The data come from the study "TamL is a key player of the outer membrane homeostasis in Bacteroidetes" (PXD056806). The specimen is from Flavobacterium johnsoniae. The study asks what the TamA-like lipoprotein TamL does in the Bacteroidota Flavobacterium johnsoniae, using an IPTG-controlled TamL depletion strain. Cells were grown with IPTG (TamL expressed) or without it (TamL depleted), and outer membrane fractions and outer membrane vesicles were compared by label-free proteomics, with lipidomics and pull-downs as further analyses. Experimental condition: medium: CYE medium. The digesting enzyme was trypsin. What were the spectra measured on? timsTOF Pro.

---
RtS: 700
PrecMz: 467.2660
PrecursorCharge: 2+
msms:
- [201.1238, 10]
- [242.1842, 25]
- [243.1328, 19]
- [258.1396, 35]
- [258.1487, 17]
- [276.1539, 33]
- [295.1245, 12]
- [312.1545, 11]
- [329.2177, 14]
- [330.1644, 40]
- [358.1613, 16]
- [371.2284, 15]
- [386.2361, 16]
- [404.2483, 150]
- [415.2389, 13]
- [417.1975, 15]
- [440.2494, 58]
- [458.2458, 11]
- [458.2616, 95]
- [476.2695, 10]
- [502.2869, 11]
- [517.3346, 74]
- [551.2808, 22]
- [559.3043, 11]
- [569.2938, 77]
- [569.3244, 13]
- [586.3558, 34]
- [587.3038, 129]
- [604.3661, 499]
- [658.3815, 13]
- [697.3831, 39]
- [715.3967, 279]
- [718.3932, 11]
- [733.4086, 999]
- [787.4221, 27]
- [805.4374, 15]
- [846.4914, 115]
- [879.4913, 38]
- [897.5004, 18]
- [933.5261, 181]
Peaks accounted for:
201.1238 b2
242.1842 internal LK
243.1328 internal LE
258.1487 y2-H2O
276.1539 y2
312.1545 b3-H2O
329.2177 internal SLK
330.1644 b3
371.2284 internal LKE
386.2361 y3-H2O
404.2483 y3
415.2389 y7-NH3^2+
417.1975 b4
458.2616 p-H2O^2+
517.3346 y4
586.3558 y5-H2O
604.3661 y5
658.3815 b6
715.3967 y6-H2O
733.4086 y6
787.4221 b7
846.4914 y7
933.5261 p
Best match: SLESLKEK [99%]
Mods: none | Elemental formula: C40H72N10O15 | Precursor mass error: -0.4 ppm | Bonds covered: 7 of 7 | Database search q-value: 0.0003 | Observed mass: 932.517 Da